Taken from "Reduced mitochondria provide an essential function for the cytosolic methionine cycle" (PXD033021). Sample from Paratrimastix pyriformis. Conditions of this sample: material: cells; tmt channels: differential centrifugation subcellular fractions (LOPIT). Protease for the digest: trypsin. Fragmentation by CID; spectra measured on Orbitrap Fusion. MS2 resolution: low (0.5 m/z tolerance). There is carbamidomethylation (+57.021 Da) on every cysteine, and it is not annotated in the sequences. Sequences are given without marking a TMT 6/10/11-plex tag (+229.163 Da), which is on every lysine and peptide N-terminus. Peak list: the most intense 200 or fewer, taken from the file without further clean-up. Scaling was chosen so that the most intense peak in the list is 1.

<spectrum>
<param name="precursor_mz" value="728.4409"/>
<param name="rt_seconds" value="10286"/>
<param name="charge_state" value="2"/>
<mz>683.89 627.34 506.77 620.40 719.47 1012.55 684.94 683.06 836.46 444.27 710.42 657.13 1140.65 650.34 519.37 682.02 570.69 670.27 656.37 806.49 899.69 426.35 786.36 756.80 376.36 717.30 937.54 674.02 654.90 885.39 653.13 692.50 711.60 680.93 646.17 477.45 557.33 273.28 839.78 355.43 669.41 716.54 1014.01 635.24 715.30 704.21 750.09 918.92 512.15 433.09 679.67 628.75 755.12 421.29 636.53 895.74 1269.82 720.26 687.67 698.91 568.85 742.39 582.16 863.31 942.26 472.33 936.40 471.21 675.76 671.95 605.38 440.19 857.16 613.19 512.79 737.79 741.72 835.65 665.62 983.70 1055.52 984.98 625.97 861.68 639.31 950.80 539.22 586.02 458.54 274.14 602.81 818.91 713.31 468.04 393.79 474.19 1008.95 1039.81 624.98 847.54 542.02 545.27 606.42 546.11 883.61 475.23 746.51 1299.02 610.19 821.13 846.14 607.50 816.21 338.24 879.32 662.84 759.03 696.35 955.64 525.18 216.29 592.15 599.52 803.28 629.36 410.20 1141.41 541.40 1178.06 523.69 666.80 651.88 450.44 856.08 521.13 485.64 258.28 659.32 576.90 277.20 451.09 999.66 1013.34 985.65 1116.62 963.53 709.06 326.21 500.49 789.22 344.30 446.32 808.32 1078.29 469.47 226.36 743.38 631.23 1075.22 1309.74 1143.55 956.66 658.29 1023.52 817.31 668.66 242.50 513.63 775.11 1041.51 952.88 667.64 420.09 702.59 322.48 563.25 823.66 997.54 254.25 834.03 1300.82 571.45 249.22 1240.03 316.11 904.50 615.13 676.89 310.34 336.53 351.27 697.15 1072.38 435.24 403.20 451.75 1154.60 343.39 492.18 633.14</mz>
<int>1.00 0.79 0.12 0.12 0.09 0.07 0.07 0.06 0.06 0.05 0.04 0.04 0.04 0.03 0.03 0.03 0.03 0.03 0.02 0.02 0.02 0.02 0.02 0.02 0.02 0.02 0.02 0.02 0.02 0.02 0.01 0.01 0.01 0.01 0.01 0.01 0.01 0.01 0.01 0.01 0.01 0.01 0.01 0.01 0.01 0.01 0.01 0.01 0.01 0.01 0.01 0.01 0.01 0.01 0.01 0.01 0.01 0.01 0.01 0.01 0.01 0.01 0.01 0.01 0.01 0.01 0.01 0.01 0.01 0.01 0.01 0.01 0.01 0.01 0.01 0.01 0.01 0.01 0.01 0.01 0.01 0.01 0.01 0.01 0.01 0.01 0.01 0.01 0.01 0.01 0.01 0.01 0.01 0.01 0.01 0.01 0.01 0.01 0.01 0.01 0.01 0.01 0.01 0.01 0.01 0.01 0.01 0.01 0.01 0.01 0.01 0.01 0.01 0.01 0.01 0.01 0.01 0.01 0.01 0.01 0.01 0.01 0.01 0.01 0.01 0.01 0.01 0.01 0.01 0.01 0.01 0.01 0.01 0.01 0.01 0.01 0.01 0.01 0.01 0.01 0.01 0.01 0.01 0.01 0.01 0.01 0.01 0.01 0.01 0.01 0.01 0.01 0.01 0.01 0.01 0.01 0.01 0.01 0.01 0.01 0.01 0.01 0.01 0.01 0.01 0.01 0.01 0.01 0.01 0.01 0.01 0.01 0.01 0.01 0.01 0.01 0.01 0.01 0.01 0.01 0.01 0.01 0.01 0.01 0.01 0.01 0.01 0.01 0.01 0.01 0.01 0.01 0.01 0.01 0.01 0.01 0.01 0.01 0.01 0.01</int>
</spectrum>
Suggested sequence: GGGATAAALIQLLA
Certainty: highly likely, 90%
Mods: only the fixed ones; Elemental formula: C62[13C]4H115N16[15N]O19; Calculated monoisotopic mass: 1454.8660 Da; Cleavages seen: 3 of 13
Fragment annotation: 426.35 -> y4-18; 719.47 -> parent-18(2+); 786.36 -> b8; 1012.55 -> b10; 1140.65 -> b11